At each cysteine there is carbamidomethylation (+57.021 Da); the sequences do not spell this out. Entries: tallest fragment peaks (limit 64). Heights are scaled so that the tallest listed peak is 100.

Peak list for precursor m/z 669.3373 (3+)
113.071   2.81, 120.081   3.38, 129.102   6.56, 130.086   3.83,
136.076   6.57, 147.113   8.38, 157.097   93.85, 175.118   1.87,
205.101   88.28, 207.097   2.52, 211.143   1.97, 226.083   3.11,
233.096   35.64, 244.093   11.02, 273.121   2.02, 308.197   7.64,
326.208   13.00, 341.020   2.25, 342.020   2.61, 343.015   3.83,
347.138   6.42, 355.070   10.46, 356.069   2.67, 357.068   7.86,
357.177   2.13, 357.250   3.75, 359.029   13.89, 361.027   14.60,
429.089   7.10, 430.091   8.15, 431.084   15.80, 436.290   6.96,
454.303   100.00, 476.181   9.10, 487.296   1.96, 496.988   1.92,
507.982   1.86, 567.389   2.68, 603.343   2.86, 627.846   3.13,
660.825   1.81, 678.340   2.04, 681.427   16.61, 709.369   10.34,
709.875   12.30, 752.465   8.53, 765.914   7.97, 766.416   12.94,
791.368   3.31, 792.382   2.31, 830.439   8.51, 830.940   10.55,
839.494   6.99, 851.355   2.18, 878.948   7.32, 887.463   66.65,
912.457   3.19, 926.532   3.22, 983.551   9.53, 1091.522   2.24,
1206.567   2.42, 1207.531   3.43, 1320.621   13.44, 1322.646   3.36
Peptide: TMNEIYRN(+0.98)GSSANIPPLK (prob. 0.99)
Error: -1.9 ppm
Explained intensity: 66%
Backbone bonds with an ion: 14 of 17
From protein: Clustered mitochondria protein homolog (CLUH, O75153)
Residues: 1207-1224
Precursor neutral mass: 2004.990 Da
Fragment matches: {"147.113": "y1 +K", "357.250": "y3 +PL", "454.303": "y4 +P", "567.389": "y5 +I", "681.427": "y6 +N", "752.465": "y7 +A", "839.494": "y8 +S", "926.532": "y9 +S", "983.551": "y10 +G", "627.846": "y12++ +RN(+0.98)", "709.369": "y13++ +Y", "765.914": "y14++ +I", "830.439": "y15++ +E", "887.463": "y16++ +N", "233.096": "b2 +TM", "347.138": "b3 +N", "476.181": "b4 +E", "129.102": "y1-H2O", "130.086": "y1-NH3", "436.290": "y4-H2O", "878.948": "y16-NH3++", "205.101": "a2", "211.143": "int(IP)", "226.083": "int(NE-H2O)", "244.093": "int(NE)", "273.121": "int(SAN)", "308.197": "int(IPP)", "357.177": "int(NEI)", "136.076": "imm(Y)", "709.875": "y13++ isotope", "766.416": "y14++ isotope", "830.940": "y15++ isotope"}

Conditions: Source species: Homo sapiens. The peptides come from proteins digested with trypsin. Fragmentation technique: HCD.